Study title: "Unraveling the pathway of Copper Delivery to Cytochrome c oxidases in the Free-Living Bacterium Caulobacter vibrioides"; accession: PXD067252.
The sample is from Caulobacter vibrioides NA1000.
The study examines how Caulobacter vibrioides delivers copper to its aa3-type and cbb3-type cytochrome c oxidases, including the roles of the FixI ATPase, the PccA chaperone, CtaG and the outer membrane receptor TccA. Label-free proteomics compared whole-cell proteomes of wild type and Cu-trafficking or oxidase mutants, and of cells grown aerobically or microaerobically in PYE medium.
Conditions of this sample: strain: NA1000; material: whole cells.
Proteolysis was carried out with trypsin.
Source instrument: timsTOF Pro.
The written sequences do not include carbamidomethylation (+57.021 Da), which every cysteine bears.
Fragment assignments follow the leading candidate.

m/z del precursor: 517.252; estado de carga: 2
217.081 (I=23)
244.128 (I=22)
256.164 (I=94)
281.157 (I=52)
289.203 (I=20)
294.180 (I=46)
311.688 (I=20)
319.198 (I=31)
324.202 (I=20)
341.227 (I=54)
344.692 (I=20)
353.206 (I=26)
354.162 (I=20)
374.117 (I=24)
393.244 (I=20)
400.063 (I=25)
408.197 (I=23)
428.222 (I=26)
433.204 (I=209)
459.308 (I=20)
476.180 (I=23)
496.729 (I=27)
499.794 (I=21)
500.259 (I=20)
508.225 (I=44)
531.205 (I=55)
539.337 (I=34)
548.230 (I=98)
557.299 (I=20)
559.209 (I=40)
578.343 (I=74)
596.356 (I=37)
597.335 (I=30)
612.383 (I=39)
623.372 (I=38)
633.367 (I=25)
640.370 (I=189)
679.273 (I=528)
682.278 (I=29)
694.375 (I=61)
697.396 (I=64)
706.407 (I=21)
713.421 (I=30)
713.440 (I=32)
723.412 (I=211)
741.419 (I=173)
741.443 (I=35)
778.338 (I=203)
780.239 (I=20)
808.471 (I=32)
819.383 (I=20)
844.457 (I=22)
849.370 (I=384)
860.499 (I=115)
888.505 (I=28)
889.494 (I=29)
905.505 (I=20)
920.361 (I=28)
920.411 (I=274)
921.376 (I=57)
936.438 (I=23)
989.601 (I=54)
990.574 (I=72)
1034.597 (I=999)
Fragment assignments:
mz,ion
679.273,y5+
849.370,y7+
920.411,y8+
433.204,y3+
778.338,y6+
548.230,y4+
256.164,b3+
531.205,y4-NH3+
374.117,internal DEE
Putative peptide: LAAVMDEER (confident)
Elemental formula: C42H72N12O16S; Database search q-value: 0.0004; From protein: propionyl-CoA carboxylase (CCNA_02261, A0A0H3CA85); Protein positions: 431-439; Residues whose order the peaks leave open: E7-R9